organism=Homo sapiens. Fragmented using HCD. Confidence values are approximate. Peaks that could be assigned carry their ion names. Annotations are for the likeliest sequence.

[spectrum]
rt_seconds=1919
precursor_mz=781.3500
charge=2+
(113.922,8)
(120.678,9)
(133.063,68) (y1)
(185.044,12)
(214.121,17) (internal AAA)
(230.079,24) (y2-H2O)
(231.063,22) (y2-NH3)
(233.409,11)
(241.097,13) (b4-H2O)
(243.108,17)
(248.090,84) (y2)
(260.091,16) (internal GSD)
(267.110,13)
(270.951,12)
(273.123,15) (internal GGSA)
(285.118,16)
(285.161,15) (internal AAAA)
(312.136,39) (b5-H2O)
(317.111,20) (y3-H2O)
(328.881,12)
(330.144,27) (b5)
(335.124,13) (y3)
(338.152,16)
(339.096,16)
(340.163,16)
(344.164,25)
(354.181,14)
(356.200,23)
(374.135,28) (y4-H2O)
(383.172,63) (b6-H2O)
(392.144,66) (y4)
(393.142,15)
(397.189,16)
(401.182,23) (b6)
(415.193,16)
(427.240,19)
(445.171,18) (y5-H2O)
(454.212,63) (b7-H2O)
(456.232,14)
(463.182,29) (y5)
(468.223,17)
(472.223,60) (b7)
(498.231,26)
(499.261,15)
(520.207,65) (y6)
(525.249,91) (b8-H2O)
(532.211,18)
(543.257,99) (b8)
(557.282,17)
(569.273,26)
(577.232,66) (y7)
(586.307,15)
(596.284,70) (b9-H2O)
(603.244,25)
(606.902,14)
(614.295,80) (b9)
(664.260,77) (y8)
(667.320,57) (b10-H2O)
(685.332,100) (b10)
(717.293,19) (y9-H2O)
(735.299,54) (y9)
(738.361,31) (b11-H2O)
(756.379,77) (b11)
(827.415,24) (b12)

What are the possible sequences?
GGGSAAAAAAAAASGGAGSDN - secure

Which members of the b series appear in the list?
b5, b6, b7, b8, b9, b10, b11 and b12.

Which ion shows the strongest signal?
That peak, m/z 685.332, is b10: the first 10 residues (GGGSAAAAAA), charge 1+.

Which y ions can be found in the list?
y1, y2, y3, y4, y5, y6, y7, y8 and y9.

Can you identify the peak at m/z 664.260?
m/z 664.260: y8, the last 8 residues (SGGAGSDN), charge 1+.